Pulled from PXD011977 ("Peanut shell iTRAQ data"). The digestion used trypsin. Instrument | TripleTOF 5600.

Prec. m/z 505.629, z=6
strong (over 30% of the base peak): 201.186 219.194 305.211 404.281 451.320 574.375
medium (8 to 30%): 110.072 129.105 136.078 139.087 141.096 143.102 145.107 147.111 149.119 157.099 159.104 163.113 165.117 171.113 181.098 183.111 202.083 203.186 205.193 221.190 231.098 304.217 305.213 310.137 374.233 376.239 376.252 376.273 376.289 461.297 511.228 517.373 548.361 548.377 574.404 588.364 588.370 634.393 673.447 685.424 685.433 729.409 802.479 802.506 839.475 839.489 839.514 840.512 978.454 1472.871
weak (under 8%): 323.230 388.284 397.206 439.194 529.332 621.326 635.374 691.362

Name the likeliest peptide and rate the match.
(itraq8)-VIGVEPTESNILSGGK(itraq8)PGPHK(itraq8)
Chance of being right: 0.99

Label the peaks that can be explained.
mz,ion
110.072,H immonium
202.083,int SGG
305.213,intact tag
376.289,a1
404.281,b1
451.320,y1
517.373,b2
529.332,y10 3+
588.370,y2
673.447,b4
685.433,y3
802.506,b5
839.514,y5
1472.871,y9

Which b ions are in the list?
b1, b2, b4 and b5.

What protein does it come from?
Cysteine synthase (Ahy_A03g011429, A0A445DQT8), residues 288 to 308 (shared; other genes: 1).